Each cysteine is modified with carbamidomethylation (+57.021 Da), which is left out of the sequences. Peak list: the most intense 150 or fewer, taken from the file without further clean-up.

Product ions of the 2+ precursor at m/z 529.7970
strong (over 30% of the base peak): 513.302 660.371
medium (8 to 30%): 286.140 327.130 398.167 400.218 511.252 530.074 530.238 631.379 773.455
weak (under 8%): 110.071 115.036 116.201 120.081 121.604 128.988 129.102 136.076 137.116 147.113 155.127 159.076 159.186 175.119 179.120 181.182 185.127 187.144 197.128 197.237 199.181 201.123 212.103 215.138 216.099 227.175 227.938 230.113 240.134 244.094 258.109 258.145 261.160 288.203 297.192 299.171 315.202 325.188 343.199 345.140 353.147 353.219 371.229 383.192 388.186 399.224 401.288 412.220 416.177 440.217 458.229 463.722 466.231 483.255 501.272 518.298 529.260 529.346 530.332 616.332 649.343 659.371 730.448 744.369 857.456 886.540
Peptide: GDLLFLTNR[Label:13C(6)15N(4)]
Match confidence: confident
Other possibilities: nothing close
PTMs: a heavy SILAC label on R9
Molecular formula: C41[13C]6H77N9[15N]4O14
Monoisotopic mass: 1057.5796 Da
Bonds covered: 7 of 8
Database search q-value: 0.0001
Taxon: Homo sapiens
Peak assignments:
185.13 y1 +R[Label:13C(6)15N(4)]
299.17 y2 +N
400.22 y3 +T
513.30 y4 +L
660.37 y5 +F
773.46 y6 +L
886.54 y7 +L
286.14 b3 +GDL
399.22 b4 +L
659.37 b6 +FL
383.19 y3-NH3
258.15 a3
371.23 a4
631.38 a6
187.14 LT-CO internal
197.13 LT-H2O internal
199.18 LL-CO internal
215.14 LT internal
216.10 TN internal
227.18 LL internal
261.16 LF internal
120.08 immonium F

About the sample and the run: Species sampled: Homo sapiens. Sample conditions: strain: Jurkat T cells with heavy-labelled Raji B cells; material: PD-1-OST affinity-purified complexes from cell lysate; extract: Strep-Tactin affinity purification. The protein sample was treated with trypsin for digestion. The instrument used was Orbitrap Fusion Lumos. Multiply charged fragments may be listed at their singly charged m/z, since the data were charge-deconvoluted.